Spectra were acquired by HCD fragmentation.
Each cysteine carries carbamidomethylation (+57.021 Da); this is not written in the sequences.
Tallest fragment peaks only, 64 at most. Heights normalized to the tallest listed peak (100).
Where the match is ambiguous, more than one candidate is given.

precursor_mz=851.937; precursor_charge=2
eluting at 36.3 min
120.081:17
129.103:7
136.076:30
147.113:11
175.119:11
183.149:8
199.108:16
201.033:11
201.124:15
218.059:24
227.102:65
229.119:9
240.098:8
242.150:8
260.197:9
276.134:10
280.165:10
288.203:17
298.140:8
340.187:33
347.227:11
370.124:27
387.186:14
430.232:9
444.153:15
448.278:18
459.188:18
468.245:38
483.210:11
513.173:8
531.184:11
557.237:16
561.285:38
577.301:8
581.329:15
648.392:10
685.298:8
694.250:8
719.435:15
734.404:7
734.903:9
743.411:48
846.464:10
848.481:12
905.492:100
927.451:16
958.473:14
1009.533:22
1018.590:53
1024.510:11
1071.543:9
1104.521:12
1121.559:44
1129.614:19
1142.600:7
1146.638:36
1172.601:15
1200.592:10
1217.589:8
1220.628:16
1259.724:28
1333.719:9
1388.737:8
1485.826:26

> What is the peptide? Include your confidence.
1) GCPELQIGEASITSLK, 99%

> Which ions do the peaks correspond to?
905.492	y9
227.102	internal PE
1018.590	y10
743.411	y14 2+
468.245	internal PELQ
1146.638	y11
340.187	internal PEL
1259.724	y12
1485.826	y14
218.059	b2
1129.614	y11-NH3
448.278	y4
199.108	internal PE-CO
557.237	b5
444.153	b4
581.329	internal PELQI
201.124	internal SI
719.435	y7
848.481	y8
147.113	y1
347.227	y3
648.392	y6
734.903	y14-NH3 2+
260.197	y2
242.150	internal LQ
685.298	b6
129.103	y1-H2O
734.404	y14-H2O 2+

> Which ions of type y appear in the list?
y1, y2, y3, y4, y6, y7, y8, y9, y10, y11, y12 and y14.